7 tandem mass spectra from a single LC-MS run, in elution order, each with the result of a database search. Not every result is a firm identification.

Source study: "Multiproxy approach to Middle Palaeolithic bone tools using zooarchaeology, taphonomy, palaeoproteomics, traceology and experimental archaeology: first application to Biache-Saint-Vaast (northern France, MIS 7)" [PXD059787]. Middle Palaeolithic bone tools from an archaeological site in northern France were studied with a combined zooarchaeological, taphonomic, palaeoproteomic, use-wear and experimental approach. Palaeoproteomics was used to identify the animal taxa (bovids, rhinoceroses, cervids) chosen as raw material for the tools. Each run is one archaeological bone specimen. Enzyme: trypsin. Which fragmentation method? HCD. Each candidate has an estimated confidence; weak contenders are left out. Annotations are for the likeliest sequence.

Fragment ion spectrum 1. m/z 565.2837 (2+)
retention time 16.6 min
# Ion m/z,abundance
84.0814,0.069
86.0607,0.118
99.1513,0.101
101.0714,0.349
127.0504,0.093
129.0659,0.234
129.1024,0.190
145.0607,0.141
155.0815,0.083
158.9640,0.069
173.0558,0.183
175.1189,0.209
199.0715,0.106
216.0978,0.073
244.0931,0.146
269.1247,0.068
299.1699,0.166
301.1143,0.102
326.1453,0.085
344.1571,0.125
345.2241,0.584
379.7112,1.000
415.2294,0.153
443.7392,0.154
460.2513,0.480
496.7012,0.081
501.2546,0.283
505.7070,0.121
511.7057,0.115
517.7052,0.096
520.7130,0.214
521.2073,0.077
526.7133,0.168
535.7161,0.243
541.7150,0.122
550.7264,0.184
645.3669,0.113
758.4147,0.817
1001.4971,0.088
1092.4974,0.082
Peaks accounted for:
mz,ion
84.0814,imm K-NH3
101.0714,a2
129.0659,b2
145.0607,int(DG-CO)
173.0558,int(DG)
175.1189,y1
216.0978,a3
244.0931,b3
299.1699,int(P(ox)GK)
301.1143,b4
345.2241,y3
379.7112,y7++
415.2294,y8++
443.7392,y9++
460.2513,y4
501.2546,y10++
645.3669,y6
758.4147,y7
1001.4971,y10
Proposed sequence: GADGAP(ox)GKDGLR
Match confidence: 90%
Theoretical neutral mass: 1128.5524 Da
Share of listed intensity explained: 68%
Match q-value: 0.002
Order taken from the database: G1-A2, G7-K8, G10-L11

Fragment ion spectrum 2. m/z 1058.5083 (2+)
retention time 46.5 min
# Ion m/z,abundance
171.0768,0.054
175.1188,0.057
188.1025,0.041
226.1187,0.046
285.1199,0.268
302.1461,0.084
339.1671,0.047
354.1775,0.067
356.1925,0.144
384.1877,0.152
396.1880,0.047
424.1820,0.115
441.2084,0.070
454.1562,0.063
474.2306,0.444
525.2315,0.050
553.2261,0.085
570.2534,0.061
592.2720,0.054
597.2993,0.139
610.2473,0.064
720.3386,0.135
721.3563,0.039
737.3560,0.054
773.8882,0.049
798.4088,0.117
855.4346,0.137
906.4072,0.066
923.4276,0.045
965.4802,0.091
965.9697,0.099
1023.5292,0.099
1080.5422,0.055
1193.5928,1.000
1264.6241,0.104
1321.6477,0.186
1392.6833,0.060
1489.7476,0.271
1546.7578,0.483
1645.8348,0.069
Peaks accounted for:
mz,ion
171.0768,int(P(ox)G)
175.1188,y1
226.1187,int(GPA)
285.1199,int(P(ox)GN)
339.1671,int(AP(ox)GP)
384.1877,int(P(ox)GNV)
396.1880,int(P(ox)GPAG)
441.2084,int(P(ox)GNVG)
454.1562,b5-NH3
474.2306,y4
553.2261,b6-NH3
570.2534,b6
597.2993,y13++
610.2473,b7-NH3
773.8882,y18++
798.4088,y8
855.4346,y9
906.4072,b11-NH3
923.4276,b11
965.4802,y22++
1023.5292,y11
1080.5422,y12
1193.5928,y13
1264.6241,y14
1321.6477,y15
1392.6833,y16
1489.7476,y17
1546.7578,y18
1645.8348,y19
Proposed sequence: GEP(ox)GNVGPAGAP(ox)GPAGPGGIP(ox)GER
Match confidence: 70%

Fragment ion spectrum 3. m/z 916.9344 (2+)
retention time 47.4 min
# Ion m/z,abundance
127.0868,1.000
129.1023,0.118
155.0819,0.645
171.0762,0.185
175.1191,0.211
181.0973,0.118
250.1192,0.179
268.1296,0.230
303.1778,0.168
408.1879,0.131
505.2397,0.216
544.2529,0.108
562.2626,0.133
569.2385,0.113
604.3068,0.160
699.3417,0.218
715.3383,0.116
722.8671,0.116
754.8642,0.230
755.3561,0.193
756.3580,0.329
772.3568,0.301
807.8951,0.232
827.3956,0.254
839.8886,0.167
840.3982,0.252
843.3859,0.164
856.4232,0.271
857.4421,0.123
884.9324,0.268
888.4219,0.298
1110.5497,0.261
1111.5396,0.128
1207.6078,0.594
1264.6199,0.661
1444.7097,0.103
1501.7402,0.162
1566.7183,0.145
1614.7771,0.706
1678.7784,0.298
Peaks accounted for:
mz,ion
127.0868,a2
155.0819,b2
171.0762,int(P(ox)G)
175.1191,y1
250.1192,b3-H2O
268.1296,b3
303.1778,y3
505.2397,b6-CH4SO
562.2626,b7-CH4SO
569.2385,b6
604.3068,y13++
699.3417,y7
722.8671,y16-CH4SO++
754.8642,y16++
756.3580,y8
772.3568,b9-CH4SO
807.8951,y18-CH4SO++
827.3956,y9
839.8886,y18++
856.4232,y19-CH4SO++
884.9324,precursor-CH4SO++
888.4219,y19++
1110.5497,y12
1207.6078,y13
1264.6199,y14
1444.7097,y16-CH4SO
1501.7402,y17-CH4SO
1614.7771,y18-CH4SO
1678.7784,y18
Proposed sequence: GPP(ox)GPM(ox)GPP(ox)GLAGPP(ox)GEAGR
Match confidence: 45%
Lower-ranked matches: GPP(ox)GP(ox)MGPP(ox)GLAGPP(ox)GEAGR (prob. 20%)
The doubt is over which residue is modified.

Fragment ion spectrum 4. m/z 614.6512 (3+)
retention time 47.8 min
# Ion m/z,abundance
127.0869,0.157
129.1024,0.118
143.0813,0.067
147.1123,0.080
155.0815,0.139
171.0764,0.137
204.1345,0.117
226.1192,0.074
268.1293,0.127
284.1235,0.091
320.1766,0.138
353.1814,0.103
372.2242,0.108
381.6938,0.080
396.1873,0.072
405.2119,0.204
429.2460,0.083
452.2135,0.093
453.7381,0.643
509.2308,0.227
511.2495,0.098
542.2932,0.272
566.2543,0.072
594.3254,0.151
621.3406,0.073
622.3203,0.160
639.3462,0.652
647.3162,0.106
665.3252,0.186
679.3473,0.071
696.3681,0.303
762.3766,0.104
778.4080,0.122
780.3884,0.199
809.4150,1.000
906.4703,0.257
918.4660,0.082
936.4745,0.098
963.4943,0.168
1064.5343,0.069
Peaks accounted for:
mz,ion
127.0869,int(GP-CO)
129.1024,a2
143.0813,int(P(ox)G-CO)
147.1123,y1
155.0815,int(GP)
171.0764,int(P(ox)G)
204.1345,y2
226.1192,int(GPA)
268.1293,int(GPP(ox))
284.1235,int(P(ox)GP(ox))
320.1766,y7++
372.2242,y4
396.1873,int(P(ox)GPAG)
405.2119,y9++
429.2460,y5
452.2135,int(PP(ox)GP(ox)A)
453.7381,y10++
542.2932,y6
622.3203,y7-NH3
639.3462,y7
647.3162,b8-H2O
665.3252,b8
679.3473,y8-NH3
696.3681,y8
778.4080,b9
809.4150,y9
906.4703,y10
918.4660,b11-H2O
936.4745,b11
963.4943,y11
1064.5343,y12
Proposed sequence: VGPP(ox)GP(ox)AGITGPP(ox)GPP(ox)GPAGK
Match confidence: 35%
Lower-ranked matches: VGP(ox)P(ox)GPAGITGPP(ox)GPP(ox)GPAGK (prob. 35%)
The doubt is over which residue is modified.

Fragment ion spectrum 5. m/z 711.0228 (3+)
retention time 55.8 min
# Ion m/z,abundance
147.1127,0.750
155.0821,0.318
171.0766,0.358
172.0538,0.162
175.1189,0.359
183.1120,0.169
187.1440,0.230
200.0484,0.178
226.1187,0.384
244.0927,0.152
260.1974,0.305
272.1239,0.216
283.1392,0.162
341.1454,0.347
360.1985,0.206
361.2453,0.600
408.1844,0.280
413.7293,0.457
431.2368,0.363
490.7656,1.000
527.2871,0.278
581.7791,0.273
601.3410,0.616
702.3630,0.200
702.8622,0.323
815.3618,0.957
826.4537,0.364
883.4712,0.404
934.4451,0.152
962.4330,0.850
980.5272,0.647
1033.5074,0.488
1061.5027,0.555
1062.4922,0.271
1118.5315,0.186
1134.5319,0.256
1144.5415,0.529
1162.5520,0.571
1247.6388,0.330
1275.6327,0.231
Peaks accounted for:
mz,ion
175.1189,y1
226.1187,int(PGA)
244.0927,int(GAD)
272.1239,int(P(ox)GT)
283.1392,int(GPQ)
341.1454,int(PGAD)
360.1985,y3
413.7293,y8++
431.2368,y4
490.7656,y10++
601.3410,y6
826.4537,y8
883.4712,y9
980.5272,y10
Proposed sequence: GSPGADGPIGAP(ox)GTPGPQGIAGQR
Match confidence: 15%
Lower-ranked matches: GSP(ox)GADGPIGAPGTPGPQGIAGQR (prob. 15%)
The doubt is over which residue is modified.

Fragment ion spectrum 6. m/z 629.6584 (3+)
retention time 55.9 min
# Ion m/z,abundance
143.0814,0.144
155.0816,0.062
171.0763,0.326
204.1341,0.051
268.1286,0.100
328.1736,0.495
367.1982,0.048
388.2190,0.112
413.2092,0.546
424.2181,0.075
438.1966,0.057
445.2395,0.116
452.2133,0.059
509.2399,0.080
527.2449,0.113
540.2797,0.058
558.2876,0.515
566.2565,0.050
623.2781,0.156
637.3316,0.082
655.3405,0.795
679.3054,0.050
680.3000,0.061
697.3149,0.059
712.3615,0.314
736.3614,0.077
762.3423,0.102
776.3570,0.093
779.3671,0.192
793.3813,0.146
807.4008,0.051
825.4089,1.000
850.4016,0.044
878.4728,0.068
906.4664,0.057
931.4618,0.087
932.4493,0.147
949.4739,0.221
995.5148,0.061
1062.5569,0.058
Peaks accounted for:
mz,ion
143.0814,int(P(ox)G-CO)
155.0816,int(GP)
171.0763,int(P(ox)G)
204.1341,y2
268.1286,int(GPP(ox))
328.1736,y7++
367.1982,b4
388.2190,y4
413.2092,y9++
424.2181,b5
438.1966,int(P(ox)GPP(ox)G)
445.2395,y5
452.2133,int(PP(ox)GPS)
540.2797,y6-H2O
558.2876,y6
637.3316,y7-H2O
655.3405,y7
712.3615,y8
762.3423,b9-NH3
779.3671,b9
807.4008,y9-H2O
825.4089,y9
931.4618,b11-H2O
932.4493,b11-NH3
949.4739,b11
995.5148,y11
1062.5569,b12
Proposed sequence: VGPP(ox)GPSGNIGLP(ox)GPP(ox)GPSGK
Match confidence: 70%

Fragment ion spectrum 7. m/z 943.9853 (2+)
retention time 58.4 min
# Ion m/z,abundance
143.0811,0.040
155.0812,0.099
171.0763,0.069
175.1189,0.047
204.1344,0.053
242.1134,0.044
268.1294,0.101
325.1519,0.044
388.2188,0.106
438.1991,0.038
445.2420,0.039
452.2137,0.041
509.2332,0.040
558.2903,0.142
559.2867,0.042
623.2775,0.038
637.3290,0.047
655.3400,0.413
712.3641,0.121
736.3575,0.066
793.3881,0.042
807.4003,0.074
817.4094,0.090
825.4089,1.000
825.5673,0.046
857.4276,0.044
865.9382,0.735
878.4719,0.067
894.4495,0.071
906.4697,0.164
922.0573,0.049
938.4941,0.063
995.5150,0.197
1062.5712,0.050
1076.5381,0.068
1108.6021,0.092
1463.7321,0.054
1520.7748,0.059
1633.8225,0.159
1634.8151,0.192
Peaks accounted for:
mz,ion
143.0811,int(P(ox)G-CO)
155.0812,int(GP)
171.0763,int(P(ox)G)
204.1344,y2
242.1134,int(GPS)
268.1294,int(GPP(ox))
325.1519,int(GPP(ox)G)
388.2188,y4
438.1991,int(P(ox)GPP(ox)G)
445.2420,y5
452.2137,int(PP(ox)GPS)
509.2332,int(PP(ox)GPSG)
558.2903,y6
655.3400,y7
712.3641,y8
817.4094,y18++
825.4089,y9
857.4276,y19-NH3++
865.9382,y19++
894.4495,y20++
938.4941,y10
995.5150,y11
1062.5712,b12
1108.6021,y12
1463.7321,y16
1520.7748,y17
1633.8225,y18
1634.8151,y18 isotope
Proposed sequence: VGPP(ox)GPSGNIGLP(ox)GPP(ox)GP(ox)AGK
Match confidence: 75%